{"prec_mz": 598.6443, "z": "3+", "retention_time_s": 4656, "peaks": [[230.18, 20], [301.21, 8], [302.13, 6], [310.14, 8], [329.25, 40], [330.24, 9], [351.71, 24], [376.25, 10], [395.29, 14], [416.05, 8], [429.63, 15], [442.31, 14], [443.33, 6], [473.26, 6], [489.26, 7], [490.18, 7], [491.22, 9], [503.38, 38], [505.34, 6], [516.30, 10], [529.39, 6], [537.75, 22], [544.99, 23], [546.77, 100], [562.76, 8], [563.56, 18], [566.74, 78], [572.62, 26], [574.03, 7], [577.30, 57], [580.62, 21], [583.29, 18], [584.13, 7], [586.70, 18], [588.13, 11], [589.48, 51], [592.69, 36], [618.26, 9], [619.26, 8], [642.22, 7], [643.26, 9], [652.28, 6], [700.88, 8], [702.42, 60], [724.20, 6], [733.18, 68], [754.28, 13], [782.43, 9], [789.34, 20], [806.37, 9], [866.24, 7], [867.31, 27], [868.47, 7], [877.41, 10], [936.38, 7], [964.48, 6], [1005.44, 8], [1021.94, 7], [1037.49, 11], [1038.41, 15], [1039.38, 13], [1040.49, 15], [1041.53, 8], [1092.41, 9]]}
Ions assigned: y3 = 329.25 | y4 = 442.31 | y6 = 702.42 | y6^2 = 351.71 | y7 = 789.34 | y7^2 = 395.29 | y8 = 936.38 | b7 = 1005.44 | b7^2 = 503.38 | b8 = 1092.41 | b8^2 = 546.77 | b11^2 = 733.18 | b8-18^2 = 537.75 | p-18^3 = 592.69
Top candidate: (+229.16)-HGYAAEFSPYLPGR (strong)
Modifications: a TMT 6/10/11-plex tag on the N-terminus
Molecular formula: C81[13C]4H121N20[15N]O22
Precursor error: +0.6 ppm
Cleavages seen: 5 of 13
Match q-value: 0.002
Organism: Mus musculus
Residues whose order the peaks leave open: H1-E6, P9-Y10, P12-R14

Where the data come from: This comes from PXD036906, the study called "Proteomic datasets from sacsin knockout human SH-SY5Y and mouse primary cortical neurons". Species: Mus musculus. Proteins were digested with trypsin. Ions fragmented via CID. Fragment m/z values are accurate only to about 0.5.